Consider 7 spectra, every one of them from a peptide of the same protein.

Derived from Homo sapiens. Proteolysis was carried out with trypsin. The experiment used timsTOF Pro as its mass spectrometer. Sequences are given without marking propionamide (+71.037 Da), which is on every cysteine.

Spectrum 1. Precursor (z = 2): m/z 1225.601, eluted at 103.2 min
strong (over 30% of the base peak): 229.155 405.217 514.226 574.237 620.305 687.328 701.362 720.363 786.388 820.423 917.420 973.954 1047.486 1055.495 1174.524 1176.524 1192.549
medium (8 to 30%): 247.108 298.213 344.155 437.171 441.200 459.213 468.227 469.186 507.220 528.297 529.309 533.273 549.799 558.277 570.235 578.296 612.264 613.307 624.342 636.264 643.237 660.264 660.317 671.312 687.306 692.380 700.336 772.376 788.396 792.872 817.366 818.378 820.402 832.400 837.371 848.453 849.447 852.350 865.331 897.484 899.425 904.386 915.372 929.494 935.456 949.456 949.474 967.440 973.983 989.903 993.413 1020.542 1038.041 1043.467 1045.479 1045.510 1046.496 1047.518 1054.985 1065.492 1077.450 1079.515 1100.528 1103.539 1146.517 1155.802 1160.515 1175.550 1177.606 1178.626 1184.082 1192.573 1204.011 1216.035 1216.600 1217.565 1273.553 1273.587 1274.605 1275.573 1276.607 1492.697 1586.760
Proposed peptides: {"VEETDIVMQEVETVSQQYLPL": "secure"}
What each peak is: 229.155 y2 | 848.453 y7 | 1177.606 y10 | 459.213 b4 | 574.237 b5 | 687.328 b6 | 786.388 b7 | 917.420 b8 | 1045.479 b9 | 1174.524 b10 | 1273.587 b11 | 929.494 y8-H2O | 441.200 b4-H2O | 899.425 b8-H2O | 1216.600 prec-H2O^2+ | 344.155 int SQQ | 405.217 int QYL | 507.220 int SQQY | 533.273 int QQYL

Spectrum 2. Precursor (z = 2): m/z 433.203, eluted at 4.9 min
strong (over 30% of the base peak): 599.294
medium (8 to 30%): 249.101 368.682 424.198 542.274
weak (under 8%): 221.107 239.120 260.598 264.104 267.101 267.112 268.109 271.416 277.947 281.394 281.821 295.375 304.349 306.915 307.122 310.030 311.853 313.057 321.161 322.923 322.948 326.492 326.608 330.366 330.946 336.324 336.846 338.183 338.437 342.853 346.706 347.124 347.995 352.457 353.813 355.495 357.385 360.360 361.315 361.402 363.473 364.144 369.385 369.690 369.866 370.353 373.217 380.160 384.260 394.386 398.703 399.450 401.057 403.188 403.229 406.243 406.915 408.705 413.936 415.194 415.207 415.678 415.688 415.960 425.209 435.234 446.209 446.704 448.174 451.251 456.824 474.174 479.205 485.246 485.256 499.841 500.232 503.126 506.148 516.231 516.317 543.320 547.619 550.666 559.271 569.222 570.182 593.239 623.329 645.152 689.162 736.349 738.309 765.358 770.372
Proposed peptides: {"EHGGFYR": "probable"}
What each peak is: 338.183 y2 | 485.246 y3 | 542.274 y4 | 599.294 y5 | 736.349 y6 | 368.682 y6^2+ | 267.112 b2 | 321.161 y2-NH3 | 249.101 b2-H2O | 424.198 prec-H2O^2+

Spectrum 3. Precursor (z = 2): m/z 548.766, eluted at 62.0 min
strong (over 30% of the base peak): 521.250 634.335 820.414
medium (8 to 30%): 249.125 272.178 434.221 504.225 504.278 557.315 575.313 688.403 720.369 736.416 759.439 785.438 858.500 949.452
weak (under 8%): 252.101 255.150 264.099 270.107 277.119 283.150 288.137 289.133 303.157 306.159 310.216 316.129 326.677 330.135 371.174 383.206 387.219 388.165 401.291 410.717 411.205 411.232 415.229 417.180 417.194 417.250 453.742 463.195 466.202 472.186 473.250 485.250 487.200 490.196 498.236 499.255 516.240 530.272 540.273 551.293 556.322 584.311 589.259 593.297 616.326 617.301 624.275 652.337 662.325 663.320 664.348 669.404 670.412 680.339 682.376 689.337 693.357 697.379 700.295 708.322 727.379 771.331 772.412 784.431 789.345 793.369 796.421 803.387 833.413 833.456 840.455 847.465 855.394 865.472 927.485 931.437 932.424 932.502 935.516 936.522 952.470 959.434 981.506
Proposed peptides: {"FEWLSQMR": "secure"}
What each peak is: 306.159 y2 | 434.221 y3 | 521.250 y4 | 634.335 y5 | 820.414 y6 | 410.717 y6^2+ | 949.452 y7 | 277.119 b2 | 463.195 b3 | 663.320 b5 | 289.133 y2-NH3 | 417.194 y3-NH3 | 504.225 y4-NH3 | 616.326 y5-H2O | 617.301 y5-NH3 | 803.387 y6-NH3 | 931.437 y7-H2O | 932.424 y7-NH3 | 249.125 a2 | 288.137 int EW-CO | 316.129 int EW

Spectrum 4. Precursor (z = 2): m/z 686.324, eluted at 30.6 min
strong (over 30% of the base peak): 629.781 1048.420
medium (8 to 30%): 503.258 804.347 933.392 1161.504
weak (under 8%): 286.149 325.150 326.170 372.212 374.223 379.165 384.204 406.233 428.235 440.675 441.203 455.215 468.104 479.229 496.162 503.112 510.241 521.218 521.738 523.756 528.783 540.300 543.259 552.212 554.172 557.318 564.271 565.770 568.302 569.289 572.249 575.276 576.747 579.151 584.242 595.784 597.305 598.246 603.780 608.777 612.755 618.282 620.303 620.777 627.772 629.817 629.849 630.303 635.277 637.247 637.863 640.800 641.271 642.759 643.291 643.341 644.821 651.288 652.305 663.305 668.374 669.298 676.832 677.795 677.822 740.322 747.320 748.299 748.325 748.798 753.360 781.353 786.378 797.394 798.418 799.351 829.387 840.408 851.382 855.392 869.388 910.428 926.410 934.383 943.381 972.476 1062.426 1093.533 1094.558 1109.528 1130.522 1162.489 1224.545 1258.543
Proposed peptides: {"IPLDEGEDEAQR": "secure"}
What each peak is: 503.258 y4 | 618.282 y5 | 747.320 y6 | 804.347 y7 | 933.392 y8 | 1048.420 y9 | 1161.504 y10 | 1258.543 y11 | 629.781 y11^2+ | 568.302 b5 | 869.388 b8 | 286.149 y2-NH3 | 572.249 y10-H2O^2+ | 620.777 y11-H2O^2+ | 851.382 b8-H2O | 540.300 a5 | 326.170 int PLD | 455.215 int PLDE

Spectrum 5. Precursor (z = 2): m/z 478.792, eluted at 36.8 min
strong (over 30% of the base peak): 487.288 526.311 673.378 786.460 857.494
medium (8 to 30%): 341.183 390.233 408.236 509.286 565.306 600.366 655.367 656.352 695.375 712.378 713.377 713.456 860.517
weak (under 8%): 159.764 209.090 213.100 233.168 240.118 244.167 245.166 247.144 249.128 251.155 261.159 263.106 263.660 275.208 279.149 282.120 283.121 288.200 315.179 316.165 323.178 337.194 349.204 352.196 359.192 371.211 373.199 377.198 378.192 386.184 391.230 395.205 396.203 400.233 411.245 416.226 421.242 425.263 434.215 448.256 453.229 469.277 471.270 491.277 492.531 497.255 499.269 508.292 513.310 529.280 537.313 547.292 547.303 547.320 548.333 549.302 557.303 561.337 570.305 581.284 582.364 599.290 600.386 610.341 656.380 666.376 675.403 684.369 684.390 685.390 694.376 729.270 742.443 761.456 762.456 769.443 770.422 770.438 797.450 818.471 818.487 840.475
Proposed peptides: {"VAIFTHLR": "secure"}
What each peak is: 288.200 y2 | 425.263 y3 | 526.311 y4 | 263.660 y4^2+ | 673.378 y5 | 337.194 y5^2+ | 786.460 y6 | 857.494 y7 | 408.236 y3-NH3 | 508.292 y4-H2O | 509.286 y4-NH3 | 655.367 y5-H2O | 656.352 y5-NH3 | 769.443 y6-NH3 | 840.475 y7-NH3 | 261.159 int IF | 352.196 int THL | 386.184 int FTH | 499.269 int IFTH

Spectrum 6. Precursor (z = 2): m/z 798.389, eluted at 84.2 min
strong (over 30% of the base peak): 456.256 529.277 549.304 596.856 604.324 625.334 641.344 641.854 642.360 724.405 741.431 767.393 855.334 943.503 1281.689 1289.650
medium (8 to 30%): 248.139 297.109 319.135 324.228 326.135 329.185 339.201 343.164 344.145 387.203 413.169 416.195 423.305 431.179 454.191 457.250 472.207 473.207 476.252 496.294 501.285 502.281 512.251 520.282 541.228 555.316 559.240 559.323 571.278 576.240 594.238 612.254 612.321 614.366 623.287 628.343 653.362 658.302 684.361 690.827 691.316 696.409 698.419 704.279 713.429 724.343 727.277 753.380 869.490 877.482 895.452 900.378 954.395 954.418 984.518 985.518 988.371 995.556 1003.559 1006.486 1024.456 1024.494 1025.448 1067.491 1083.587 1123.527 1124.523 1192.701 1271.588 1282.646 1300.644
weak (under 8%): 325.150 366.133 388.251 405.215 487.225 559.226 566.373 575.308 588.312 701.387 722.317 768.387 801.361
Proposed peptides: {"FGNPLLVQDVESYD": "secure"}
What each peak is: 297.109 y2 | 612.254 y5 | 727.277 y6 | 855.334 y7 | 954.395 y8 | 1067.491 y9 | 416.195 b4 | 529.277 b5 | 642.360 b6 | 741.431 b7 | 869.490 b8 | 984.518 b9 | 1083.587 b10 | 366.133 y3-H2O | 594.238 y5-H2O | 512.251 b5-NH3 | 625.334 b6-NH3 | 724.405 b7-NH3 | 1282.646 b12-NH3 | 501.285 a5 | 614.366 a6 | 324.228 int PLL | 326.135 int DVE-H2O | 343.164 int VQD | 344.145 int DVE | 431.179 int DVES | 472.207 int QDVE

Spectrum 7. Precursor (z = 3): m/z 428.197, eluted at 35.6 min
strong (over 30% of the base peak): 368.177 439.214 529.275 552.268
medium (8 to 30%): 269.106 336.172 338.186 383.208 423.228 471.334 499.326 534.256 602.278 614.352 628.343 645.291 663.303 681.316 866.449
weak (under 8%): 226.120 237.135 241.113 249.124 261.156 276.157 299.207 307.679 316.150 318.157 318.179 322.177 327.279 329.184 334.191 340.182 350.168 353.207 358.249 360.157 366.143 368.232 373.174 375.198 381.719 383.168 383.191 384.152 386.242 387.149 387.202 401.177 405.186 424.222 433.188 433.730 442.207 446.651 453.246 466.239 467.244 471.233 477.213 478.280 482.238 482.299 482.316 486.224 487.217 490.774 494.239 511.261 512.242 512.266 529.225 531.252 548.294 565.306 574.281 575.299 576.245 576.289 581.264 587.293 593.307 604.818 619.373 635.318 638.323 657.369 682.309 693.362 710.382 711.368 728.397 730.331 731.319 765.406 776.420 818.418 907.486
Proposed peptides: {"MHVAYEEFEK": "secure"}
What each peak is: 276.157 y2 | 423.228 y3 | 552.268 y4 | 681.316 y5 | 269.106 b2 | 368.177 b3 | 439.214 b4 | 602.278 b5 | 731.319 b6 | 534.256 y4-H2O | 663.303 y5-H2O | 350.168 b3-H2O | 241.113 a2 | 340.182 a3 | 574.281 a5

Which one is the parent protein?
Cytoplasmic dynein 1 heavy chain 1 (DYNC1H1, Q14204).